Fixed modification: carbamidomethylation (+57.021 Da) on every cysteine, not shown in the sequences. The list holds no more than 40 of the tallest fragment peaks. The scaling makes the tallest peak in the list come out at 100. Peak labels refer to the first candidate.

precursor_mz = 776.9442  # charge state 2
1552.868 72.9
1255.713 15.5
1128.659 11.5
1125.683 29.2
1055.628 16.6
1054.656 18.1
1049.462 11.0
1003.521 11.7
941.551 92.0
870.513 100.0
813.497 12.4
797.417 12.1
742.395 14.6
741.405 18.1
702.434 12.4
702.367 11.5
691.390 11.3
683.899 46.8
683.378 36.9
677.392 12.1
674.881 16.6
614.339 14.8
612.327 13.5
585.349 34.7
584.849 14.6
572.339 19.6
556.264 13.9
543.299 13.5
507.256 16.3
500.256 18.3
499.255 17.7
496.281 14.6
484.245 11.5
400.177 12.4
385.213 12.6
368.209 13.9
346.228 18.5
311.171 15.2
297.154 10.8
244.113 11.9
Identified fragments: 870.513 -> y9, 941.551 -> y10, 683.378 -> b7, 1125.683 -> y12, 1054.656 -> y11, 499.255 -> b5, 612.327 -> b6, 813.497 -> y8, 677.392 -> y14²⁺, 797.417 -> b9
Sequence: AQVEALAGGLQGLGLR
Assignment confidence: 90%
PTMs: none; Elemental formula: C67H117N21O21; Backbone bonds with an ion: 7 of 15; Source protein: Feruloyl-CoA synthetase (CCNA_00395, A0A0H3C4G9); Location: 80-95; Species: Caulobacter vibrioides; Measured neutral mass: 1551.874 Da; Stretches of unproven order: A1-Q2, V3-E4, L10-R16

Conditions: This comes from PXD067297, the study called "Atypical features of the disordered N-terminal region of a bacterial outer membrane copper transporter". Material from Caulobacter vibrioides NA1000 was analysed. The sample: strain: NA1000; medium: PYE. Digestion of the proteins employed trypsin. The experiment used timsTOF Pro as its mass spectrometer.